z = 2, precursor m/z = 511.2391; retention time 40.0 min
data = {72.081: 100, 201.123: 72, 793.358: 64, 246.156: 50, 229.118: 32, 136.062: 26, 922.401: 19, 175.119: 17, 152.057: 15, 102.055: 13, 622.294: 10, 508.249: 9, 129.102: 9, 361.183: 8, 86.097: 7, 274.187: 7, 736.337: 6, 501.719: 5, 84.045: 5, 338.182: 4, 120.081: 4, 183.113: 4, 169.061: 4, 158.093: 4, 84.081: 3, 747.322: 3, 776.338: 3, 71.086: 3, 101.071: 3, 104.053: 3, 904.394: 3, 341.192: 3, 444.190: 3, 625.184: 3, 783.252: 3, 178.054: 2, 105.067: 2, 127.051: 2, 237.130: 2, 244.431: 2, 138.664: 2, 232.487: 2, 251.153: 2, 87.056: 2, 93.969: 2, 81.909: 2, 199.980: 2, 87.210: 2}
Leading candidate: VEGNNFDAR
Certainty: near certain
Modifications: none
Monoisotopic mass: 1020.4625 Da
Intensity explained: 76%
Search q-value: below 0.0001
Source protein: Protein translocase subunit SecA 1 (secA1, Q99VM2)
Order not fixed by the main ion series: none
Annotated peaks:
175.119,y1
246.156,y2
361.183,y3
508.249,y4
622.294,y5
736.337,y6
793.358,y7
922.401,y8
229.118,b2
158.093,y1-NH3
776.338,y7-NH3
904.394,y8-H2O
201.123,a2
72.081,immonium V
84.045,immonium E-H2O
87.056,immonium N
102.055,immonium E
120.081,immonium F

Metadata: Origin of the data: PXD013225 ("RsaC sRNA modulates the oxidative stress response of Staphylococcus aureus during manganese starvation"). Species of origin: Staphylococcus aureus. Experimental condition: material: cytoplasmic proteins; method: label-free nanoLC-MS/MS. enzyme=trypsin.